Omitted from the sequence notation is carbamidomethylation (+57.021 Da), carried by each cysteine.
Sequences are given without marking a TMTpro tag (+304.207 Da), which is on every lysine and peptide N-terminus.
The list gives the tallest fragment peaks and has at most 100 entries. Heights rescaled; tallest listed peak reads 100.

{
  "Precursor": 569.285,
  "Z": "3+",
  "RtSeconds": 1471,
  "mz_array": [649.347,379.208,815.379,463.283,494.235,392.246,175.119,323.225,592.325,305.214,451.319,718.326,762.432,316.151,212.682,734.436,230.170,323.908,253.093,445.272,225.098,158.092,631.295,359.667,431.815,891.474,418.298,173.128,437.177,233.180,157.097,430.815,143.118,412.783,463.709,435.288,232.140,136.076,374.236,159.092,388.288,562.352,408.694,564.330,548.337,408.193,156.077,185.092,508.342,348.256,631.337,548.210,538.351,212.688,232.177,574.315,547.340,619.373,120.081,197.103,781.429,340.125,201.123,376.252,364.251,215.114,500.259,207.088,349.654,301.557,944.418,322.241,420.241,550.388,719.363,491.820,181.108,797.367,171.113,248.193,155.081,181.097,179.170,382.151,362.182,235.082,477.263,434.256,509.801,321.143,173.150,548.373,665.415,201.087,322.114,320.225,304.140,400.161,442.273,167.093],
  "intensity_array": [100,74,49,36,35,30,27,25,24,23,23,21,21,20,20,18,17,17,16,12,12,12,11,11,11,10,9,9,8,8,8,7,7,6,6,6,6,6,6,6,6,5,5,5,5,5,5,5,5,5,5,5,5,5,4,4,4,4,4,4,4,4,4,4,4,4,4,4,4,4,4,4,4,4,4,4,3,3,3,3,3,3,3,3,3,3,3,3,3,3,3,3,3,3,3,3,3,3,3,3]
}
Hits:
* SAEGLEPSHDFGR (confidence 99%)
Mods: only the fixed ones
Molecular formula: C67[13C]7H113N19[15N]2O25
Calculated mass: 1704.8392 Da
Share of listed intensity explained: 68%
Measured neutral mass: 1704.833 Da
Order not shown by the fragments: none
Ion assignments: [(120.081, "imm F"), (143.118, "GL-CO internal"), (157.097, "PS-CO internal"), (158.092, "y1-NH3"), (171.113, "GL internal"), (175.119, "y1"), (185.092, "PS internal"), (197.103, "SH-CO internal"), (201.087, "AE internal"), (207.088, "SH-H2O internal"), (215.114, "y2-NH3"), (225.098, "SH internal"), (232.140, "y2"), (253.093, "HD internal"), (305.214, "tag ion"), (316.151, "y5²⁺"), (322.114, "SHD-H2O internal"), (340.125, "SHD internal"), (359.667, "y6²⁺"), (362.182, "y3-NH3"), (364.251, "a1"), (379.208, "y3"), (392.246, "b1"), (400.161, "HDF internal"), (408.193, "y7²⁺"), (408.694, "y7²⁺ M+1"), (435.288, "a2"), (437.177, "PSHD internal"), (445.272, "b2-H2O"), (463.283, "b2"), (463.709, "y8-H2O²⁺"), (494.235, "y4"), (564.330, "a3"), (574.315, "b3-H2O"), (592.325, "b3"), (631.295, "y5"), (631.337, "b4-H2O"), (649.347, "b4"), (718.326, "y6"), (734.436, "a5"), (762.432, "b5"), (797.367, "y7-H2O"), (815.379, "y7"), (891.474, "b6"), (944.418, "y8")]

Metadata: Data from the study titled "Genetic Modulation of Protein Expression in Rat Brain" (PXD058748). The biological source of the sample is Rattus norvegicus. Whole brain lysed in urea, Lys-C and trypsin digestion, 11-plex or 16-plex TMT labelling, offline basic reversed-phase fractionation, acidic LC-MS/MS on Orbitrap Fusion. Recorded for this sample: material: whole brain. Enzyme used for proteolysis: trypsin. These are HCD spectra acquired on Orbitrap Fusion.